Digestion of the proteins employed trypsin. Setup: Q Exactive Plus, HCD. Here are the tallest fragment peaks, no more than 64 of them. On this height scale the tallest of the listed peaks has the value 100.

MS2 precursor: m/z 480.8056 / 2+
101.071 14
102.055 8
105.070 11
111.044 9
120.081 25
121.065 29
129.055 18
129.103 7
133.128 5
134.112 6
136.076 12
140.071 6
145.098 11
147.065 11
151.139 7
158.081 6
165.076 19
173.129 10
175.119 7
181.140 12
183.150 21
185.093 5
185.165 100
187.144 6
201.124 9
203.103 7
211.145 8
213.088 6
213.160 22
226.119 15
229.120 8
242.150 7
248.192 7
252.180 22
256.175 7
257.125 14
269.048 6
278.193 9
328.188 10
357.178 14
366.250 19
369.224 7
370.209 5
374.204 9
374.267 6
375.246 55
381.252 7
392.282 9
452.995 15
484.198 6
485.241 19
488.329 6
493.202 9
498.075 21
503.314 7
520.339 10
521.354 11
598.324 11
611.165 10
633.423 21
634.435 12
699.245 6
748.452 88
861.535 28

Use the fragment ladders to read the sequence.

The 2+ precursor ion, m/z 480.8056, has neutral mass 959.597 Da.

y ions in order from the C-terminus, measured from water plus a proton (19.018):
y1 151.139: +132.121 = K(+4.03)
y3 392.282: +241.143 = a gap (could be L/I + Q, in either order)
y4 520.339: +128.057 = Q
y5 633.423: +113.084 = L/I
y6 748.452: +115.029 = D
y7 861.535: +113.083 = L/I
Mass difference, last y ion to MH+: 99.07 = V

b fragments, read from the N-terminus, starting with one proton (1.007):
b2 213.160: +212.153 = a gap (could be L/I + V, in either order)
b3 328.188: +115.028 = D

So far the sequence reads VLDLQ[gap 241.143]K(+4.03), with masses in place of the unread parts. L stands for leucine or isoleucine, which have the same mass.

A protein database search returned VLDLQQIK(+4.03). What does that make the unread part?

Gap 241.143 -> QI (241.143)
Whole peptide: calculated 959.595 Da, measured 959.597.

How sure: almost certain, 99%
Peaks accounted for:
101.071 Imm-Q
133.128 y1-H2O
134.112 y1-NH3
151.139 y1
185.165 a2
213.160 b2
328.188 b3
357.178 internal DLQ
370.209 internal LQQ
392.282 y3
503.314 y4-NH3
520.339 y4
633.423 y5
748.452 y6
861.535 y7